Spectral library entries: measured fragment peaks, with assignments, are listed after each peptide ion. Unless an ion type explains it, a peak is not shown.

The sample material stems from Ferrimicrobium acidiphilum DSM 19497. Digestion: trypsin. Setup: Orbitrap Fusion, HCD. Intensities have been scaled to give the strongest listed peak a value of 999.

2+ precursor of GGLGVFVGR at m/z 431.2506
* 634.367|999 <y6>
* 478.276|780 <y4>
* 577.345|243 <y5>
* 331.208|161 <y3>
* 356.229|153 <a5>
* 285.155|149 <b4>
* 157.096|93 <GV internal>
* 232.140|88 <y2>
* 228.134|82 <b3>
* 422.245|78 <p-H2O^2+>
* 257.160|56 <a4>
* 175.118|54 <y1>
* 129.102|33 <GV-CO internal>
* 384.222|29 <b5>
* 314.181|27 <y3-NH3>
* 247.143|25 <VF internal>
* 219.148|24 <VF-CO internal>
Probability: 0.99

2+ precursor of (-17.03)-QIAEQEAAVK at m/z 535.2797
* 645.361|999 <y6>
* 517.300|687 <y5>
* 774.404|511 <y7>
* 201.087|470 <AE internal>
* 147.113|463 <y1>
* 628.334|369 <y6-NH3>
* 756.389|368 <y7-H2O>
* 197.129|352 <a2>
* 845.444|332 <y8>
* 296.160|327 <b3>
* 388.256|323 <y4>
* 317.218|282 <y3>
* 173.092|263 <AE-CO internal>
* 130.086|231 <y1-NH3>
* 246.182|188 <y2>
* 627.355|153 <y6-H2O>
* 129.103|137 <y1-H2O>
* 183.076|109 <AE-H2O internal>
* 102.054|88 <imm(E)>
Probability: 0.99

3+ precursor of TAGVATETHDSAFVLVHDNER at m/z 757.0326
* 970.961|999 <y17^2+>
* 670.292|506 <y5>
* 935.443|504 <y16^2+>
* 1049.006|453 <y19^2+>
* 699.673|367 <y19^3+>
* 751.366|346 <p-NH3^3+>
* 769.359|333 <y6>
* 882.444|296 <y7>
* 230.113|237 <b3>
* 820.899|234 <y14^2+ isotope>
* 301.186|229 <a4>
* 820.397|178 <y14^2+>
* 769.872|176 <y13^2+>
* 884.917|176 <y15^2+>
* 751.031|162 <p-H2O^3+>
* 723.686|153 <y20^3+ isotope>
* 329.181|152 <b4>
* 1288.583|141 <b13>
* 173.091|135 <b2>
* 533.232|134 <y4>
* 335.648|124 <y5^2+>
* 1387.649|117 <b14>
* 694.331|117 <b14^2+>
* 981.512|116 <y8>
* 1141.517|112 <b12>
* 961.956|105 <y17-H2O^2+>
* 1020.997|100 <y18^2+ isotope>
* 644.794|88 <b13^2+>
* 418.205|83 <y3>
* 1286.645|81 <y11>
* 441.725|80 <y7^2+>
* 1128.582|71 <y9>
* 385.183|68 <y6^2+>
* 1599.808|67 <b16>
* 1401.670|66 <y12>
* 723.353|63 <y20^3+>
* 1020.495|63 <y18^2+>
* 382.208|61 <b5-H2O>
Probability: 0.99

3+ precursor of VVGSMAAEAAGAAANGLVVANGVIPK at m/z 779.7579
* 797.489|999 <y8>
* 896.560|885 <y9>
* 698.422|544 <y7>
* 244.166|529 <y2>
* 1015.493|305 <b12>
* 1066.666|254 <y11>
* 1328.629|205 <b16>
* 357.250|202 <y3>
* 1086.523|195 <b13>
* 627.386|194 <y6>
* 887.437|186 <b10>
* 816.395|176 <b9>
* 944.457|176 <b11>
* 171.149|160 <a2>
* 1180.708|158 <y12>
* 1009.648|110 <y10>
* 1441.708|109 <b17>
* 199.144|102 <b2>
* 1157.562|87 <b14>
* 513.343|77 <y5>
* 869.428|77 <b10-H2O>
* 243.108|76 <ANG internal>
* 1311.611|75 <b16-NH3>
* 343.197|64 <b4>
Probability: 0.99

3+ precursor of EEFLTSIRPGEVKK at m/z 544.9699
* 557.833|999 <y10^2+>
* 687.910|437 <y12^2+>
* 614.376|403 <y11^2+>
* 507.309|346 <y9^2+>
* 388.151|138 <b3-H2O>
* 539.299|89 <p-NH3^3+>
* 231.098|84 <a2>
* 259.093|76 <b2>
* 241.082|73 <b2-H2O>
* 147.113|66 <y1>
* 657.389|58 <y6>
* 233.165|58 <FL-CO internal>
* 605.370|57 <y11-H2O^2+>
* 548.827|54 <y10-H2O^2+>
* 463.795|51 <y8^2+>
* 602.283|50 <b5-H2O>
* 501.234|34 <b4-H2O>
* 752.427|31 <y13^2+>
* 261.161|29 <FL internal>
* 374.277|29 <y3>
Probability: 0.99